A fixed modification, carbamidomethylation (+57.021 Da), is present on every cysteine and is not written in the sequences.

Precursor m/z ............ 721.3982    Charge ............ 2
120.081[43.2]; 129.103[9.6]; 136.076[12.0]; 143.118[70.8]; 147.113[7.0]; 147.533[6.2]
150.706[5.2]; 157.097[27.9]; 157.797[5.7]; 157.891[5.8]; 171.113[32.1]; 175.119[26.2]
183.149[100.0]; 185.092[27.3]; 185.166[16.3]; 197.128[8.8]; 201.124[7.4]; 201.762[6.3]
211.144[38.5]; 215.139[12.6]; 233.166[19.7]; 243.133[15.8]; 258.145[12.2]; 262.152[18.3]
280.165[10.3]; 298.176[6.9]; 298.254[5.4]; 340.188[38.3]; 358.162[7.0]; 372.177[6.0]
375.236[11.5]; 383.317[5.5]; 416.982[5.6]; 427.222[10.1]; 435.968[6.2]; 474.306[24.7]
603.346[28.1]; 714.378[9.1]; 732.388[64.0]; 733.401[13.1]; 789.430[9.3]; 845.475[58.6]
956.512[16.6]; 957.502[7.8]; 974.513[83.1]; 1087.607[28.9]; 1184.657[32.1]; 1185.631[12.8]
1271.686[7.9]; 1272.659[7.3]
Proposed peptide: GISPIEIEEVLSR
ID confidence: firm, 99%
PTMs: none
Elemental formula: C63H108N16O22
Explained intensity: 80%
Bond coverage: 11 of 12
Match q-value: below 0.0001
Protein: Esterase (yafA, B4EUU8)
Position in protein: 61-73
Organism: Proteus mirabilis
Order not fixed by the main ion series: G1-I2
Peak labels: 143.118 = a2, 157.097 = int SP-CO, 171.113 = b2, 175.119 = y1, 183.149 = int PI-CO, 185.092 = int SP, 201.124 = int IS, 211.144 = int PI, 215.139 = int IE-CO, 243.133 = int IE, 258.145 = b3, 262.152 = y2, 280.165 = int ISP-H2O, 298.176 = int ISP, 340.188 = int PIE, 358.162 = int EEV, 372.177 = int EIE, 375.236 = y3, 427.222 = int SPIE, 474.306 = y4, 603.346 = y5, 714.378 = y6-H2O, 732.388 = y6, 845.475 = y7, 956.512 = y8-H2O, 957.502 = y8-NH3, 974.513 = y8, 1087.607 = y9, 1184.657 = y10, 1271.686 = y11

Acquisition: Species listed for the study: Candida albicans and Proteus mirabilis HI4320. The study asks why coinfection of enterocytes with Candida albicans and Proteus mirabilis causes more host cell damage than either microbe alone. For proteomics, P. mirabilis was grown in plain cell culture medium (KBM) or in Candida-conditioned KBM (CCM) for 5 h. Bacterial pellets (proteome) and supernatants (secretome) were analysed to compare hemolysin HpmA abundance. Sample conditions: strain: HI4320; medium: KBM cell culture medium; treatment: none (unconditioned medium); time: 5 h. Protease for the digest: trypsin. The instrument in this experiment was Q Exactive HF.